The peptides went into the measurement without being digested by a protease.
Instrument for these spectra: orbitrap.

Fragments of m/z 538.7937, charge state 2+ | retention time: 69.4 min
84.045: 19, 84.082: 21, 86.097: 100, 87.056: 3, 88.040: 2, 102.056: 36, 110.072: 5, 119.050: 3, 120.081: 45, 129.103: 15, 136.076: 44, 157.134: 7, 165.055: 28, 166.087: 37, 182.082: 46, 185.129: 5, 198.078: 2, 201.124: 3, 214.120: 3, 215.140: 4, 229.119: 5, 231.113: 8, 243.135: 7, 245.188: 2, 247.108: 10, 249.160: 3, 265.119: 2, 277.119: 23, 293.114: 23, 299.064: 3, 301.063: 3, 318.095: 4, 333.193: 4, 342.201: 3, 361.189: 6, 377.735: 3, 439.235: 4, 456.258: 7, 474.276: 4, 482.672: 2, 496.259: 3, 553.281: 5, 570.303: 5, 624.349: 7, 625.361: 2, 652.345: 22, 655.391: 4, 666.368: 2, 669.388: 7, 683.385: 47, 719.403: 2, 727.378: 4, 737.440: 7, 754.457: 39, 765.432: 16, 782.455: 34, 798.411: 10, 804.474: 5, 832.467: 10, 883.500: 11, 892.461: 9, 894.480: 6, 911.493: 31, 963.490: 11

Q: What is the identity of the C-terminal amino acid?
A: Phenylalanine (F)

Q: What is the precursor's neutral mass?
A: Neutral mass: 1075.573 Da; formula: (m/z − 1.00728) × 2.

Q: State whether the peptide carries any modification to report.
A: None to report.

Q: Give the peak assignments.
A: 166.087 = y1, 892.461 = y7, 963.490 = y8, 185.129 = b2, 456.258 = b4, 683.385 = b6, 342.201 = b6++, 782.455 = b7, 911.493 = b8, 277.119 = y2-H2O, 439.235 = b4-NH3, 333.193 = b6-H2O++, 765.432 = b7-NH3, 894.480 = b8-NH3, 157.134 = a2, 655.391 = a6, 754.457 = a7, 883.500 = a8, 201.124 = VE-CO internal, 214.120 = NV internal, 229.119 = VE internal, 84.045 = immonium E-H2O, 86.097 = immonium L/I, 87.056 = immonium N, 88.040 = immonium D, 102.056 = immonium E, 120.081 = immonium F

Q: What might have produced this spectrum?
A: IADRLNVEF
Conf.: confident, 99%